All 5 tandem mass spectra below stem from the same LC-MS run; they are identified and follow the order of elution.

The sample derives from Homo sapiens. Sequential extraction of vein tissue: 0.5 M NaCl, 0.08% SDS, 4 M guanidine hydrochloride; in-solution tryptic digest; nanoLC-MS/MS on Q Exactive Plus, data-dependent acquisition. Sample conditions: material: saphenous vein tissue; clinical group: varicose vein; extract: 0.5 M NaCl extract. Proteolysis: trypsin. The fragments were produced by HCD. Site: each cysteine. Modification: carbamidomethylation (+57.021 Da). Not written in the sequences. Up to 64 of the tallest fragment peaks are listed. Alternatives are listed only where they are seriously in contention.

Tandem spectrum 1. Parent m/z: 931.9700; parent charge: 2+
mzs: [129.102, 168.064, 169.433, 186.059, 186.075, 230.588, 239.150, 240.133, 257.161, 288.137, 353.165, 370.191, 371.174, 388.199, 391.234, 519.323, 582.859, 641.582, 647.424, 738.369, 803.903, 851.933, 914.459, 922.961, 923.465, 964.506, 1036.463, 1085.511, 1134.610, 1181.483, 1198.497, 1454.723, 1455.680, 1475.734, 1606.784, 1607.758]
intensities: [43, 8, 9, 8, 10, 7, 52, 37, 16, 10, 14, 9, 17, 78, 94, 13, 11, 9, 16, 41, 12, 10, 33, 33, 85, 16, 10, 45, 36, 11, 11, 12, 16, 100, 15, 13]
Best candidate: QKMPEDGLSDDKKPFK
Estimated confidence: 90%
PTMs: none; Molecular formula: C81H131N21O27S; Neutral mass: 1861.925 Da
Peak labels:
| m/z | ion |
|---|---|
| 129.102 | y1-H2O |
| 239.150 | b2-H2O |
| 240.133 | b2-NH3 |
| 257.161 | b2 |
| 370.191 | b3-H2O |
| 371.174 | b3-NH3 |
| 388.199 | b3 |
| 391.234 | y3 |
| 519.323 | y4 |
| 647.424 | y5 |
| 738.369 | y13 2+ |
| 922.961 | precursor-H2O 2+ |
| 923.465 | precursor-NH3 2+ |
| 964.506 | y8 |
| 1134.610 | y10 |
| 1198.497 | b11-H2O |
| 1455.680 | b13-NH3 |
| 1475.734 | y13 |
| 1606.784 | y14 |

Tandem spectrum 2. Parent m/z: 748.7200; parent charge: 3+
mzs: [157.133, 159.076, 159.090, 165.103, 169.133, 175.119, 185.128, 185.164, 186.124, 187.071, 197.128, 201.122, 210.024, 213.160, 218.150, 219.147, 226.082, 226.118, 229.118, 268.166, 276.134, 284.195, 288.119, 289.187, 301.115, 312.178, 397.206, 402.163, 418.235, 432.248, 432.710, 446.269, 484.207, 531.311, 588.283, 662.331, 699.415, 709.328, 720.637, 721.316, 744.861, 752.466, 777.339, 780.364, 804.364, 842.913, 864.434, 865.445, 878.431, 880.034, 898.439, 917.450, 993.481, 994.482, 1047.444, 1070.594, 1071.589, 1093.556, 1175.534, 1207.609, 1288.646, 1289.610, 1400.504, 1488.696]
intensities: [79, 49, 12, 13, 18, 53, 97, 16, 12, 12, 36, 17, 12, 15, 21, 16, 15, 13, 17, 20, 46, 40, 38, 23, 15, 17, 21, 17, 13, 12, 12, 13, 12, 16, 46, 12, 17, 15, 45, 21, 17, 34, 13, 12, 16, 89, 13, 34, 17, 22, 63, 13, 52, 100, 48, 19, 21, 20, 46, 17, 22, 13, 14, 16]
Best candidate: ALVFQPVAELKDQTDFEHR picked at isotope +1
Estimated confidence: 90%
PTMs: none; Molecular formula: C101H155N27O31; Neutral mass: 2243.138 Da (M+1 peak)
Peak labels:
| m/z | ion |
|---|---|
| 157.133 | a2 |
| 175.119 | y1 |
| 185.128 | b2 |
| 268.166 | int. PVA |
| 284.195 | b3 |
| 312.178 | y2 |
| 397.206 | int. PVAE |
| 588.283 | y4 |
| 709.328 | y11 2+ |
| 744.861 | y12 2+ |
| 804.364 | y6 |
| 842.913 | y14 2+ |
| 898.439 | y15-NH3 2+ |
| 1047.444 | y8 |
| 1175.534 | y9 |
| 1288.646 | y10 |
| 1488.696 | y12 |

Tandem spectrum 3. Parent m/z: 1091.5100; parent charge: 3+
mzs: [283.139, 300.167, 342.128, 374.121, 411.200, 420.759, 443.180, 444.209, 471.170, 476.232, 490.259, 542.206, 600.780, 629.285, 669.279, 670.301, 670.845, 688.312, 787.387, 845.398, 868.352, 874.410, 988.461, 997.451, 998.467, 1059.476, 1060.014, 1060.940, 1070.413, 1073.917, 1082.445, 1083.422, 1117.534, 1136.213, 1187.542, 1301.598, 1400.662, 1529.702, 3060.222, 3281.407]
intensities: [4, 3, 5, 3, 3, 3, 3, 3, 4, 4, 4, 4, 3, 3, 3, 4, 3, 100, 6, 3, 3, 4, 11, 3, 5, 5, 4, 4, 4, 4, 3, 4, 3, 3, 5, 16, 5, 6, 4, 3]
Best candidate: (carb)-QKQEEESLGQVTDQVEVNAQNSVPDEEAK picked at isotope +1
Estimated confidence: 85%
Other candidates: (carb)-QKQEEESLGQVTDQ(deam)VEVNAQNSVPDEEAK - 5%
PTMs: carbamylation on the N-terminus; Molecular formula: C133H215N39O57; Neutral mass: 3271.508 Da (M+1 peak)
Peak labels for the leading candidate:
| m/z | ion |
|---|---|
| 283.139 | b2-NH3 |
| 300.167 | b2 |
| 342.128 | int. PDE |
| 374.121 | int. DEE |
| 411.200 | b3-NH3 |
| 443.180 | b7-NH3 2+ |
| 444.209 | int. QVTD |
| 471.170 | int. PDEE |
| 476.232 | y4 |
| 542.206 | int. PDEEA |
| 600.780 | b10 2+ |
| 669.279 | b5-NH3 |
| 670.301 | y6-H2O |
| 688.312 | y6 |
| 787.387 | y7 |
| 874.410 | y8 |
| 988.461 | y9 |
| 997.451 | b8-H2O |
| 1187.542 | y11 |
| 1301.598 | y12 |
| 1400.662 | b12 |
| 1529.702 | y14 |

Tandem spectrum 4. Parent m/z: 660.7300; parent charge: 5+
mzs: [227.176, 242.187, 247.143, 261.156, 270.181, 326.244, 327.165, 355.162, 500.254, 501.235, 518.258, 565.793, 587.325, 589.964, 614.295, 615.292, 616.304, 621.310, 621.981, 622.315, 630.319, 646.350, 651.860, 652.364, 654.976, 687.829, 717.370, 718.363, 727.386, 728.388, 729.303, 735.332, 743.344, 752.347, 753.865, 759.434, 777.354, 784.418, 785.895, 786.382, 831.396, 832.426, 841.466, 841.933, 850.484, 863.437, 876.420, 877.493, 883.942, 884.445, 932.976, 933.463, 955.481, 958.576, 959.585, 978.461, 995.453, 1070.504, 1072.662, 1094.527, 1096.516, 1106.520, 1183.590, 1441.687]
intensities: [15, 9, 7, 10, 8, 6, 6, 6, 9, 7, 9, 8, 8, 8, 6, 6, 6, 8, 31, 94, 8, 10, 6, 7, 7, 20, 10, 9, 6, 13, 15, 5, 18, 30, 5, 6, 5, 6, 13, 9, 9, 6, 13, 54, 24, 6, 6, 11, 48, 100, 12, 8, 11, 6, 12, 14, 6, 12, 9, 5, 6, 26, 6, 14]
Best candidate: LKEEIDLLNRDLDDIEDENEQLKQENK picked at isotope +1
Estimated confidence: 90%
PTMs: none; Molecular formula: C138H228N38O55; Neutral mass: 3298.614 Da (M+1 peak)
Peak labels:
| m/z | ion |
|---|---|
| 242.187 | b2 |
| 261.156 | y2 |
| 500.254 | y4-H2O |
| 501.235 | y4-NH3 |
| 518.258 | y4 |
| 565.793 | y9 2+ |
| 621.310 | y10-H2O 2+ |
| 630.319 | y10 2+ |
| 646.350 | y5 |
| 687.829 | y11 2+ |
| 728.388 | b6 |
| 743.344 | y12-H2O 2+ |
| 752.347 | y12 2+ |
| 759.434 | y6 |
| 784.418 | b13 2+ |
| 841.466 | b7 |
| 841.933 | b14 2+ |

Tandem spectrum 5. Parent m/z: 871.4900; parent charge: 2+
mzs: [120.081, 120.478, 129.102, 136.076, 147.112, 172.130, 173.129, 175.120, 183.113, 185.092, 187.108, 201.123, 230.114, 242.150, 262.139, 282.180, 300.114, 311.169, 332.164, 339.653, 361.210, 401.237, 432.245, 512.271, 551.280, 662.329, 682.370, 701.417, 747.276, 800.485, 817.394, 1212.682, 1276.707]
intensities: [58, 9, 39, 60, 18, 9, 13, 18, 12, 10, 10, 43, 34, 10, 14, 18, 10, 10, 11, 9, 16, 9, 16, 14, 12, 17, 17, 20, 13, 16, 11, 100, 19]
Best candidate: ISVTQPDSIVGIVAVDK picked at isotope +1
Estimated confidence: 90%
PTMs: none; Molecular formula: C77H133N19O26; Neutral mass: 1740.965 Da (M+1 peak)
Peak labels:
| m/z | ion |
|---|---|
| 129.102 | y1-H2O |
| 147.112 | y1 |
| 173.129 | a2 |
| 183.113 | b2-H2O |
| 187.108 | int. SV |
| 201.123 | b2 |
| 230.114 | int. TQ |
| 262.139 | y2 |
| 282.180 | b3-H2O |
| 361.210 | y3 |
| 401.237 | b4 |
| 432.245 | y4 |
| 512.271 | b5-NH3 |
| 701.417 | y7 |
| 800.485 | y8 |
| 1212.682 | y12 |